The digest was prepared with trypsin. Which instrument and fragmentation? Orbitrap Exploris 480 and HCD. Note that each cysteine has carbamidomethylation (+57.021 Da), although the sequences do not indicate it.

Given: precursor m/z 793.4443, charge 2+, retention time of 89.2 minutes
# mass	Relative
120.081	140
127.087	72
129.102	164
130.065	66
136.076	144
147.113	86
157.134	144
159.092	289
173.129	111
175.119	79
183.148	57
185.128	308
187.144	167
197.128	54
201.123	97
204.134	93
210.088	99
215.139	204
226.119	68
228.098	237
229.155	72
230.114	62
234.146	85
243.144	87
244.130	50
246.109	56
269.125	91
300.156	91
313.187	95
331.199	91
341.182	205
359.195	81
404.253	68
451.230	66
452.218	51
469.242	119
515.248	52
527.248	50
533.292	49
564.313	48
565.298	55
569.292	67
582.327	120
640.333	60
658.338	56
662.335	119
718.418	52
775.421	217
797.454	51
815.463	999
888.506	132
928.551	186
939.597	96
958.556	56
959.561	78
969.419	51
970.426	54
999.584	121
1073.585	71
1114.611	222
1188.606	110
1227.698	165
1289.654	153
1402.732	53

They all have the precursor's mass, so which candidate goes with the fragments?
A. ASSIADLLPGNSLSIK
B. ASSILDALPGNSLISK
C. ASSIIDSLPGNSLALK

Select B (ASSILDALPGNSLISK).

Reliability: 99%
Assigned peaks:
mz,ion
129.102,y1-H2O
147.113,y1
228.098,b3-H2O
234.146,y2
246.109,b3
269.125,internal PGN
300.156,internal LDA
331.199,a4
341.182,b4-H2O
359.195,b4
469.242,internal PGNSL
569.292,b6-H2O
582.327,internal PGNSLI
640.333,b7-H2O
658.338,b7
718.418,y7
797.454,y8-H2O
815.463,y8
928.551,y9
999.584,y10
1114.611,y11
1227.698,y12
Probably mixed in: IALTDNAIIEESLGK/2 at m/z 793.93, with b2 185.128, y2 204.134, y4 404.253, y5 533.292, y6 662.335, y7 775.421, y8 888.506, y10 1073.585, y11 1188.606, y12 1289.654